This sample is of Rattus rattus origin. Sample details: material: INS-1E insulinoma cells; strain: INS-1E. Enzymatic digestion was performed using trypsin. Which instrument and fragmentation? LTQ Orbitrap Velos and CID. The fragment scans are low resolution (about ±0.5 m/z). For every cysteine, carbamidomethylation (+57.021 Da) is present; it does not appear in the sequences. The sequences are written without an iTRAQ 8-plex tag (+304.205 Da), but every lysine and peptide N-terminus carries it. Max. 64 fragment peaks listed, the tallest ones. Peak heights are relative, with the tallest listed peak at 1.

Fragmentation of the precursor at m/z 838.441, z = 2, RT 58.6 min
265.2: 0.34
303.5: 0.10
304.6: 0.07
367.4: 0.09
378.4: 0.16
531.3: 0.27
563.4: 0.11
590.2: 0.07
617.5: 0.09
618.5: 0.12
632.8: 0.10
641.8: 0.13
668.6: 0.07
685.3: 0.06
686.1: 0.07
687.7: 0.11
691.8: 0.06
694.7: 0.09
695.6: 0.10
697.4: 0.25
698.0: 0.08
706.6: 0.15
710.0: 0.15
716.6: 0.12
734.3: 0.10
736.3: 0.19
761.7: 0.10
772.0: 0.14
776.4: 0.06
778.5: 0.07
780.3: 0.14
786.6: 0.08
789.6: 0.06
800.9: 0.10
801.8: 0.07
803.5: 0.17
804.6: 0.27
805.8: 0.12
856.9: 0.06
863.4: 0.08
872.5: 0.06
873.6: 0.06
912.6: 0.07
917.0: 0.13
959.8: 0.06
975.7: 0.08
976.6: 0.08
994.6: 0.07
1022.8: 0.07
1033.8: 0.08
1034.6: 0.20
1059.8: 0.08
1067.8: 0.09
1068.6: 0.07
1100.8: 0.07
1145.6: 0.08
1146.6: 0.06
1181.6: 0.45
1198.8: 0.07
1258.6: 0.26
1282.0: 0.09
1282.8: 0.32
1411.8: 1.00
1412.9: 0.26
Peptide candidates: {"LISSVDDFTEFV": "very high, 99%"}
Calculated monoisotopic mass: 1674.8659 Da
Share of listed intensity explained: 42%
Fragment annotation: 265.2 = y2, 618.5 = b3, 786.6 = b5-H2O, 804.6 = b5, 805.8 = b5 M+1, 872.5 = y7, 1034.6 = b7, 1145.6 = y10, 1146.6 = y10 M+1, 1181.6 = b8, 1258.6 = y11, 1282.8 = b9, 1411.8 = b10, 1412.9 = b10 M+1